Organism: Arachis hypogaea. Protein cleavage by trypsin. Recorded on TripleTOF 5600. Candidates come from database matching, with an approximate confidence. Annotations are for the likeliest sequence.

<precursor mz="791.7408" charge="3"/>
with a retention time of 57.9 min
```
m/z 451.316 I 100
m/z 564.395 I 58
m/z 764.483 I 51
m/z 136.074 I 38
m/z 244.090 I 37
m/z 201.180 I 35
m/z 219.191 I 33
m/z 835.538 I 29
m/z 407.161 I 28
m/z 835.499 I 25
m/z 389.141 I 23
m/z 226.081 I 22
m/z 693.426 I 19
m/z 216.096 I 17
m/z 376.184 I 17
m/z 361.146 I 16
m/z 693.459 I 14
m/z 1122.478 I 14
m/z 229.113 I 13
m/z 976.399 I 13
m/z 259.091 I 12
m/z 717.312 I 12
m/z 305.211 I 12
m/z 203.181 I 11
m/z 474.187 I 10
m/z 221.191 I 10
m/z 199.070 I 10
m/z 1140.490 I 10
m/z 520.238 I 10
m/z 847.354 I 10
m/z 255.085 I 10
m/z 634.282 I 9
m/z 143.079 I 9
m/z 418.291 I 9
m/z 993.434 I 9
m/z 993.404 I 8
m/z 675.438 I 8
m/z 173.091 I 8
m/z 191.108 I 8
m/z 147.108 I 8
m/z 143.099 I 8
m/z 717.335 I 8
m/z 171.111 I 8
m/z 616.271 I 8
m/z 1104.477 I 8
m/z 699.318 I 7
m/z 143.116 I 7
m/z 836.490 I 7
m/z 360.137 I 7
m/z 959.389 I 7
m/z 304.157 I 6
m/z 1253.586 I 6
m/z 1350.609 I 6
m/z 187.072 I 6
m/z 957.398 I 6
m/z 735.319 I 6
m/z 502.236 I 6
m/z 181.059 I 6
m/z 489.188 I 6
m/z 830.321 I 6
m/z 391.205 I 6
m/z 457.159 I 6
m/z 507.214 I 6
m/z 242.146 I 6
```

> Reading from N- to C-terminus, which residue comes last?
K = lysine.

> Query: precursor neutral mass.
Take the m/z, subtract 1.00728, multiply what remains by 3, and you get 2372.201 Da.

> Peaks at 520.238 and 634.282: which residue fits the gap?
The spacing of 114.044 matches asparagine (N), whose residue mass is 114.043.

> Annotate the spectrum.
y1 (451.316), y2 (564.395), y4 (764.483), b2 (244.090), b3 (407.161), b4 (520.238), b5 (634.282), b6 (735.319), b8 (993.404), b9 (1140.490), b10 (1253.586), y3-H2O (675.438), b2-H2O (226.081), b3-H2O (389.141), b4-H2O (502.236), b5-H2O (616.271), b6-H2O (717.312), b7-NH3 (847.354), b8-NH3 (976.399), b9-H2O (1122.478), b11-H2O (1350.609), a2 (216.096), internal-AV-CO (143.116), internal-AV (171.111), internal-DA (187.072), internal-AVA (242.146), internal-EE (259.091), internal-TEE (360.137), internal-FID (376.184), immonium Y (136.074), cleaved tag (305.211)

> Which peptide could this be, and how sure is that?
- ENYLNTEEFIDAVAAELK[+304.2054] (99%)

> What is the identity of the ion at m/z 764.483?
At m/z 764.483 the ion is y4, which denotes the last 4 residues (AELK), charge 1+.